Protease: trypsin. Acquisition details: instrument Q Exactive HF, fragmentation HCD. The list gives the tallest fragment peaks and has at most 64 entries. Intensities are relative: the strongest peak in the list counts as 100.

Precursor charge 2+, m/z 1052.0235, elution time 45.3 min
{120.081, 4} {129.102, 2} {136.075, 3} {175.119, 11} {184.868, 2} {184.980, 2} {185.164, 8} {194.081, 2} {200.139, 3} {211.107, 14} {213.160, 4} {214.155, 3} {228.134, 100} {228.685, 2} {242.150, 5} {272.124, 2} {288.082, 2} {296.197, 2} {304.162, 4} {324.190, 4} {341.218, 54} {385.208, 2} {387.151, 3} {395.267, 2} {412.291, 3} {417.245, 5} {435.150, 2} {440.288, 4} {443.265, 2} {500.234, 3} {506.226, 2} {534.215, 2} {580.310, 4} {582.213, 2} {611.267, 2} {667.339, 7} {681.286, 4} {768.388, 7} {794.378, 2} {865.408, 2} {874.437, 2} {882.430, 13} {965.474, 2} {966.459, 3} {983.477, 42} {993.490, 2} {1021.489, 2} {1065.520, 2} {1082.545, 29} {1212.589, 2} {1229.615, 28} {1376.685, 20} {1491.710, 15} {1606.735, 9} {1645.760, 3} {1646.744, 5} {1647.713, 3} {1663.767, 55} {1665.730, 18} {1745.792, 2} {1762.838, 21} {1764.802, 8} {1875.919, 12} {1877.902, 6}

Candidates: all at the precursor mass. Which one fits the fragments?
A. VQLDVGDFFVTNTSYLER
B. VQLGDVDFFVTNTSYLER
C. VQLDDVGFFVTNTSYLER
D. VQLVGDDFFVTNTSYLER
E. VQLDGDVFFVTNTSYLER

VQLVGDDFFVTNTSYLER (D). The b and y ion matches total 18 for A, 18 for B, 17 for C, 21 for D and 17 for E.

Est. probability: 99%
Peak annotations:
  228.134 b2
  1663.767 y14
  341.218 b3
  983.477 y8
  1082.545 y9
  1229.615 y10
  1762.838 y15
  1376.685 y11
  1491.710 y12
  211.107 b2-17
  882.430 y7
  1875.919 y16
  175.119 y1
  1606.735 y13
  185.164 int(LV-28)
  768.388 y6
  667.339 y5
  417.245 y3
  242.150 int(QL)
  1646.744 y14-17
  580.310 y4
  213.160 int(LV)
  120.081 imm. F
  324.190 b3-17
  440.288 b4
  304.162 y2
  387.151 int(VGDD)
  200.139 a2
  214.155 int(QL-28)
  412.291 a4
  966.459 y8-17
  1645.760 y14-18
  136.075 imm. Y
  865.408 y7-17
  385.208 int(LVGD)
  288.082 int(GDD)
  1745.792 y15-17
  435.150 int(GDDF)
  1065.520 y9-17
  965.474 y8-18
  874.437 b8
  272.124 int(VGD)
  1021.489 b9
  993.490 y17-18^2
  1212.589 y10-17